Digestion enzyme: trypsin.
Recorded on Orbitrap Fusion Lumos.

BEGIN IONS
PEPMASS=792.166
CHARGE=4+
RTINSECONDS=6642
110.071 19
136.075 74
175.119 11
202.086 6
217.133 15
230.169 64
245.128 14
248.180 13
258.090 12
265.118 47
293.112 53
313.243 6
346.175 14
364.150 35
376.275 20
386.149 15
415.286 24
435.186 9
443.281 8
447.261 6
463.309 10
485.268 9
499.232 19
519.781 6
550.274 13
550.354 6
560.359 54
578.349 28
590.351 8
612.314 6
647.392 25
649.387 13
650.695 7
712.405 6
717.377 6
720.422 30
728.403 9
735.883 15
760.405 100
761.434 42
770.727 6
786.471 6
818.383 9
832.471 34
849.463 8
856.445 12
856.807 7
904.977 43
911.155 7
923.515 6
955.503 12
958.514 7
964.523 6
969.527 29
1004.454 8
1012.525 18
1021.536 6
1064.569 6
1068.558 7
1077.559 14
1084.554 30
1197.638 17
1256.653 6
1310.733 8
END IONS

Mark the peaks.
imm. H 110.071, imm. Y 136.075, int. PF-28 217.133, whole tag 230.169, int. PF 245.128, int. PC(cam) 258.090, a2 265.118, b2 293.112, int. PFT 346.175, b3 364.150, y1 376.275, int. PC(cam)Q 386.149, int. GK(tmt) 415.286, b4 435.186, y2 463.309, y7^2+ 485.268, int. PC(cam)QL 499.232, y3 560.359, int. YGK(tmt) 578.349, int. PC(cam)QLL 612.314, y4 647.392, int. AYGK(tmt) 649.387, y11^2+ 712.405, y5 761.434, y6 832.471, y13^2+ 856.445, y19^3+ 856.807, y14^2+ 904.977, y20^3+ 911.155, y15^2+ 955.503, y22^3+ 958.514, y7 969.527, b7 1012.525, y17-18^2+ 1068.558, y17^2+ 1077.559, y8 1084.554, y9 1197.638, b9 1256.653, y10 1310.733

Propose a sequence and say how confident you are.
YEAAYGK(tmt)PFTPC(cam)QLLIDHANSPSK(tmt)
Confidence in the match: very strong
Runners-up: none close

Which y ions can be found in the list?
y1, y2, y3, y4, y5, y6, y7, y8, y9, y10, y11, y13, y14, y15, y17, y19, y20 and y22.

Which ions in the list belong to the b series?
b2, b3, b4, b7 and b9.

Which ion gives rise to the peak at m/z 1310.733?
For m/z 1310.733, the assignment is y10: the last 10 residues (LIDHANSPSK), charge 1+.